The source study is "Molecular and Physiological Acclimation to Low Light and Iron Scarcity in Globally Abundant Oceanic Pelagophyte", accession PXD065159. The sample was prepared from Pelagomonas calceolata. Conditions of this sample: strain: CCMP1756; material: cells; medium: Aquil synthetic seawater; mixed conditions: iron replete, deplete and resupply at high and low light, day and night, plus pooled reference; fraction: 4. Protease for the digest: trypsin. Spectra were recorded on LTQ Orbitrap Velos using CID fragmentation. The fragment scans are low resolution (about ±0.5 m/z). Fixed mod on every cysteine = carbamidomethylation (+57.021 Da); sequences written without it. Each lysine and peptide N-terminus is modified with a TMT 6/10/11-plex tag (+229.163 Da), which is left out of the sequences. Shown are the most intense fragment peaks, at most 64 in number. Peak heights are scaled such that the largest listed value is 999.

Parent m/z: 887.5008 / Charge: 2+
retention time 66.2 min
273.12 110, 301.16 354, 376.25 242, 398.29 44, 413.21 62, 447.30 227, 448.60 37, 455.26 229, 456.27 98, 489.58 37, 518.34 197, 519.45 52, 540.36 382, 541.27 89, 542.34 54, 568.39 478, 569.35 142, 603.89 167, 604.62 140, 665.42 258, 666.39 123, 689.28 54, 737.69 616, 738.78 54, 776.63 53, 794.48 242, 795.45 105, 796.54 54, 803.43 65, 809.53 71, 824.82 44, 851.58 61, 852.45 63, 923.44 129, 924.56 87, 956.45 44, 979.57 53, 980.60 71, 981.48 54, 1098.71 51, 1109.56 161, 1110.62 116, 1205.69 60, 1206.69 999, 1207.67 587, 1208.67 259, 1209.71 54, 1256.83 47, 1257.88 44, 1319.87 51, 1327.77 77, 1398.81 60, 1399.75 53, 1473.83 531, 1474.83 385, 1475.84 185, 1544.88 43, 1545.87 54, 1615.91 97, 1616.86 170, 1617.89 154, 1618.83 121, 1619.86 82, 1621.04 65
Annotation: y(1)+ = 376.25, y(2)+ = 447.30, y(3)+ = 518.34, y(5)+ = 794.48, y(6)+ = 923.44, y(8)+ = 1206.69, y(8)++ = 603.89, y(11)+ = 1473.83, y(11)++ = 737.69, b(1)+ = 301.16, b(2)+ = 398.29, b(3)+ = 455.26, b(4)+ = 568.39, b(6)+ = 851.58, b(7)+ = 980.60, b(9)+ = 1256.83, b(10)+ = 1327.77, b(11)+ = 1398.81, a(1)+ = 273.12, a(4)+ = 540.36, y(4)+ or b(5)+ = 665.42, y(7)+ or b(8)+ = 1109.56, y(3)+ iso1 = 519.45, b(4)+ iso1 = 569.35, y(5)+ iso1 = 795.45, y(6)+ iso1 = 924.56, b(7)+ iso1 = 981.48, y(8)+ iso1 = 1207.67, b(9)+ iso1 = 1257.88, b(11)+ iso1 = 1399.75, y(11)+ iso1 = 1474.83
Potential peptides:
1) APGLPWEEFAAK - 99%
Molecular formula: C79[13C]8H130N16[15N]2O21; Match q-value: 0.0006; Protein: Uncharacterized protein (PCAL00307_LOCUS17879, A0A7S4A3K5); Protein's organism: Pelagomonas calceolata